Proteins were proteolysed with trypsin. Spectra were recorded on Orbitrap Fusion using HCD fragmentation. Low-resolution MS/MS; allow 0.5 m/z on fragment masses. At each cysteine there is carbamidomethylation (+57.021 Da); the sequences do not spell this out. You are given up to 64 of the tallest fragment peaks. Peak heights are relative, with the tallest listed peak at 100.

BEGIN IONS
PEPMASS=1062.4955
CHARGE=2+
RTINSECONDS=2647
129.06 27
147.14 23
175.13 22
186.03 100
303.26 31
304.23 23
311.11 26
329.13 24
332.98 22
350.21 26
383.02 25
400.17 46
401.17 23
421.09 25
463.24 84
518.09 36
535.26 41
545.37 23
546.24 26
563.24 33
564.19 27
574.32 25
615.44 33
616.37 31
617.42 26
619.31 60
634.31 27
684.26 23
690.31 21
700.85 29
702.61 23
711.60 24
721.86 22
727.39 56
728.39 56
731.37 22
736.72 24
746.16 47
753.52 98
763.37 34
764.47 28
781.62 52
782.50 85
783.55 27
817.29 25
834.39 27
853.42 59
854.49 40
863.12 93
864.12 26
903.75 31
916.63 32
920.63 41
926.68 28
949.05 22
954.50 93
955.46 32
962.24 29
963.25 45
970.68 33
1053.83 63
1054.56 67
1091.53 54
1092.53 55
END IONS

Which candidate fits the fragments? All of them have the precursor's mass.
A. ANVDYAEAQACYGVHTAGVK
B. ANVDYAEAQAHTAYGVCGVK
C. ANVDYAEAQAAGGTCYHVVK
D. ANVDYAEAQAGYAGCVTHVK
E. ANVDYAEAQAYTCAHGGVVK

B fits best. b and y ions matched: 16 for A, 21 for B, 15 for C, 15 for D and 14 for E.

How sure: confident
Peak annotations:
129.06: y1-H2O
147.14: y1
186.03: b2
303.26: y3
400.17: b4
463.24: y4
535.26: a5
545.37: y5-NH3 or b5-H2O
546.24: b5-NH3
563.24: b5
619.31: y6
634.31: b6
753.52: b14^2+
763.37: b7
781.62: y15^2+
782.50: y7
783.55: y7 13C
817.29: b8-NH3
834.39: b8
853.42: y8
854.49: y8 13C
863.12: y16^2+
920.63: y17^2+
954.50: y9
955.46: y9 13C
1053.83: prec-H2O^2+
1091.53: y10